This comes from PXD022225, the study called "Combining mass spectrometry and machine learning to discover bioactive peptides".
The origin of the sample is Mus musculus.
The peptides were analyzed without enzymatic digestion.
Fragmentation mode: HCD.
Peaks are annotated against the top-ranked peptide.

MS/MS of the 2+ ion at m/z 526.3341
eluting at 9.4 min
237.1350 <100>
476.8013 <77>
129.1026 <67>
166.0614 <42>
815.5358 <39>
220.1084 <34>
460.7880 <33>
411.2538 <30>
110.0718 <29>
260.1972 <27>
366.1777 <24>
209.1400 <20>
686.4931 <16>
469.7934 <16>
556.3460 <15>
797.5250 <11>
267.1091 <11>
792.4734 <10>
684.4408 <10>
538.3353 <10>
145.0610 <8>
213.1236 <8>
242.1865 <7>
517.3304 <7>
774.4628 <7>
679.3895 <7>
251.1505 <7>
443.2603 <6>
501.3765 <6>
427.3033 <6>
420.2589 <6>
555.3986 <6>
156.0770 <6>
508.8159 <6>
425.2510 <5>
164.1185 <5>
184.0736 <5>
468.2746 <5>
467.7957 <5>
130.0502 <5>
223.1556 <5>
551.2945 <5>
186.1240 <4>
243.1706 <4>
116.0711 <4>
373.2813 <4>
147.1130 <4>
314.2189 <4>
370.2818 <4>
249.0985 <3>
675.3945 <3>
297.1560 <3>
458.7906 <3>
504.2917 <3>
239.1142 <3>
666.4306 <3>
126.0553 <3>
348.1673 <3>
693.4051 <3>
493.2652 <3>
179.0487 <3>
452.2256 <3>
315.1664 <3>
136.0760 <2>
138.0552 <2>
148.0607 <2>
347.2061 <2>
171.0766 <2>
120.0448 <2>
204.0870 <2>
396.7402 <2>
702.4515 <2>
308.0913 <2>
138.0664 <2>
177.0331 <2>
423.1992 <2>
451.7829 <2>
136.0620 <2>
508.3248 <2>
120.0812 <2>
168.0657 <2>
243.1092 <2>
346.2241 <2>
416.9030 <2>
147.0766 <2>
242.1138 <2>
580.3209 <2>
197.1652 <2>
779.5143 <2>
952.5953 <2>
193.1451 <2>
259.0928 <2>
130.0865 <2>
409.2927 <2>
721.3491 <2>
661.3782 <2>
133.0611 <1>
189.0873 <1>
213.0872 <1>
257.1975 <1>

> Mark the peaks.
110.0718  imm. H
186.1240  internal GK
209.1400  a2
237.1350  b2
239.1142  internal HE-CO
242.1865  y2-H2O
243.1706  y2-NH3
249.0985  internal HE-H2O
257.1975  internal KK
260.1972  y2
267.1091  internal HE
297.1560  internal EGK-H2O
314.2189  internal GKK
315.1664  internal EGK
348.1673  b3-H2O
366.1777  b3
370.2818  internal KKI
373.2813  y3
396.7402  b7 2+
423.1992  b4
427.3033  internal GKKI
443.2603  internal EGKK
451.7829  b8-H2O 2+
452.2256  internal HEGK
460.7880  b8 2+
467.7957  y8-H2O 2+
476.8013  y8 2+
501.3765  y4
517.3304  precursor-H2O 2+
551.2945  b5
661.3782  b6-H2O
679.3895  b6
686.4931  y6
774.4628  b7-H2O
792.4734  b7
797.5250  y7-H2O
815.5358  y7
952.5953  y8

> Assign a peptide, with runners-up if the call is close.
VHEGKKIKL (99%)

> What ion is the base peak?
The m/z 237.1350 peak is b2, meaning the first 2 residues (VH), charge 1+.

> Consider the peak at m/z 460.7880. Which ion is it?
That peak, m/z 460.7880, is b8 2+: the first 8 residues (VHEGKKIK), charge 2+.

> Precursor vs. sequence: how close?
The expected m/z is 526.3348, making the error -1.3 ppm.

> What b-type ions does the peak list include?
b2, b3, b4, b5, b6, b7 and b8.